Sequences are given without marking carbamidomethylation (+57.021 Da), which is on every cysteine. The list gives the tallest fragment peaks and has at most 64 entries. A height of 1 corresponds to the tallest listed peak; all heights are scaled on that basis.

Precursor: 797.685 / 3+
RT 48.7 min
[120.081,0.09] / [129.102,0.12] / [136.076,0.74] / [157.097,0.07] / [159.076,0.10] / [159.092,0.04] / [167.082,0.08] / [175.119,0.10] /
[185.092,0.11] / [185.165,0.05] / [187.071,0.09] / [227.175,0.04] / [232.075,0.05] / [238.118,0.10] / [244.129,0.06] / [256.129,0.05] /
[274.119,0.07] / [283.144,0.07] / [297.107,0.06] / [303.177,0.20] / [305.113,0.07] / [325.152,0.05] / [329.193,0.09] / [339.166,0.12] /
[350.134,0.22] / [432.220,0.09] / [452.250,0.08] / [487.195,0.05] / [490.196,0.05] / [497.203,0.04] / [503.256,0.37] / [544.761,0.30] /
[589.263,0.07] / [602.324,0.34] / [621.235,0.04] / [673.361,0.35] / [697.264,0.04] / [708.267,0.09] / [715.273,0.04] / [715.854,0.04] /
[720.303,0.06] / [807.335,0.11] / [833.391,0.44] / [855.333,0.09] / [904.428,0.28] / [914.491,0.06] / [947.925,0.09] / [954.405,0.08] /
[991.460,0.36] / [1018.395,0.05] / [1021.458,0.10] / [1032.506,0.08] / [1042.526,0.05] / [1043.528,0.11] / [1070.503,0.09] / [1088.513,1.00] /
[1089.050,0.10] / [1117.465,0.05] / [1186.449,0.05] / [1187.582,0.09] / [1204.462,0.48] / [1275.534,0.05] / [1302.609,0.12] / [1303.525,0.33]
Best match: DAYFSMMDKDVPSACAVAEQR [99%]
Calculated mass: 2390.0341 Da | Intensity explained: 79% | Species: Homo sapiens | Neutral mass: 2390.033 Da
Peak annotations:
[120.081,0.09] <imm. F> / [129.102,0.12] <unknown> / [136.076,0.74] <imm. Y> / [157.097,0.07] <internal PS-CO> / [159.076,0.10] <a2> / [159.092,0.04] <unknown> / [167.082,0.08] <internal PS-H2O> / [175.119,0.10] <y1> /
[185.092,0.11] <internal PS> / [185.165,0.05] <unknown> / [187.071,0.09] <b2> / [227.175,0.04] <unknown> / [232.075,0.05] <internal AC> / [238.118,0.10] <internal PSA-H2O> / [244.129,0.06] <internal DK> / [256.129,0.05] <internal PSA> /
[274.119,0.07] <unknown> / [283.144,0.07] <unknown> / [297.107,0.06] <unknown> / [303.177,0.20] <y2> / [305.113,0.07] <unknown> / [325.152,0.05] <unknown> / [329.193,0.09] <unknown> / [339.166,0.12] <unknown> /
[350.134,0.22] <b3> / [432.220,0.09] <y3> / [452.250,0.08] <unknown> / [487.195,0.05] <internal PSACA> / [490.196,0.05] <internal MDKD> / [497.203,0.04] <b4> / [503.256,0.37] <y4> / [544.761,0.30] <y10²⁺> /
[589.263,0.07] <unknown> / [602.324,0.34] <y5> / [621.235,0.04] <unknown> / [673.361,0.35] <y6> / [697.264,0.04] <b6-H2O> / [708.267,0.09] <unknown> / [715.273,0.04] <b6> / [715.854,0.04] <y13²⁺> /
[720.303,0.06] <unknown> / [807.335,0.11] <unknown> / [833.391,0.44] <y7> / [855.333,0.09] <unknown> / [904.428,0.28] <y8> / [914.491,0.06] <unknown> / [947.925,0.09] <y17²⁺> / [954.405,0.08] <unknown> /
[991.460,0.36] <y9> / [1018.395,0.05] <unknown> / [1021.458,0.10] <y18²⁺> / [1032.506,0.08] <unknown> / [1042.526,0.05] <unknown> / [1043.528,0.11] <unknown> / [1070.503,0.09] <y10-H2O> / [1088.513,1.00] <y10> /
[1089.050,0.10] <unknown> / [1117.465,0.05] <unknown> / [1186.449,0.05] <b10-H2O> / [1187.582,0.09] <y11> / [1204.462,0.48] <b10> / [1275.534,0.05] <a11> / [1302.609,0.12] <y12> / [1303.525,0.33] <b11>

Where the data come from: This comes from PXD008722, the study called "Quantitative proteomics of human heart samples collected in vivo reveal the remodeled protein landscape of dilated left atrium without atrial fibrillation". Sample source (organism): Homo sapiens. The sample: material: right atrium biopsy; clinical group: mitral valve regurgitation; fraction: 10. Proteolysis: trypsin. The instrument in this experiment was Q Exactive; ions were fragmented by HCD.